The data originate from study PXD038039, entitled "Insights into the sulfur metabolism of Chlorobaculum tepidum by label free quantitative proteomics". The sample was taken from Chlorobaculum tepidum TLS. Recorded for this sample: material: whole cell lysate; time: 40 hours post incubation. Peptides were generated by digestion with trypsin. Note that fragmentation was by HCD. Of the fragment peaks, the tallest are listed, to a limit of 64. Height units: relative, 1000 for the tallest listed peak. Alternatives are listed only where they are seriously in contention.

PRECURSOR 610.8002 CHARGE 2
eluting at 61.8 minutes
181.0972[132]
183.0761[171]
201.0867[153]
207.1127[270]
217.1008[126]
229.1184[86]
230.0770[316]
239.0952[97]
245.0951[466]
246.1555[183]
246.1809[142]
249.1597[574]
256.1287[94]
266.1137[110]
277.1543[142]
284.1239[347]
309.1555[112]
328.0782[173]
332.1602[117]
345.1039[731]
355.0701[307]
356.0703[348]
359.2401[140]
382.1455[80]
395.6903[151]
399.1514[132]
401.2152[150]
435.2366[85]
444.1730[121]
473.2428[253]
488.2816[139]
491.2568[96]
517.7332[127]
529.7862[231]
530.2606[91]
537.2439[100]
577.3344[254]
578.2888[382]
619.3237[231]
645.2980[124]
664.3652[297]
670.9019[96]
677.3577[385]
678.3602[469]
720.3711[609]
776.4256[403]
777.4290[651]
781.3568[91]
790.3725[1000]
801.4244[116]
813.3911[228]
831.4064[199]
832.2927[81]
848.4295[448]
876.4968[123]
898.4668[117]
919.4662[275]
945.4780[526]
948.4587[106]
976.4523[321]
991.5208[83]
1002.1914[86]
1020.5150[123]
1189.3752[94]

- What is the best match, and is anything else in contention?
  EATAQTMEIAR
Conf.: very high, 99%
Runners-up: none in contention

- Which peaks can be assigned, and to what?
  720.37 y6 | 848.43 y7 | 284.12 b3-H2O | 919.47 y8 | 619.32 y5 | 831.41 y7-NH3 | 246.16 y2 | 183.08 b2-H2O | 201.09 b2 | 359.24 y3 | 488.28 y4 | 1020.52 y9

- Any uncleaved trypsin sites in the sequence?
  None present.

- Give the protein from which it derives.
  Methionine--tRNA ligase (metG, P59077), residues 454 to 464.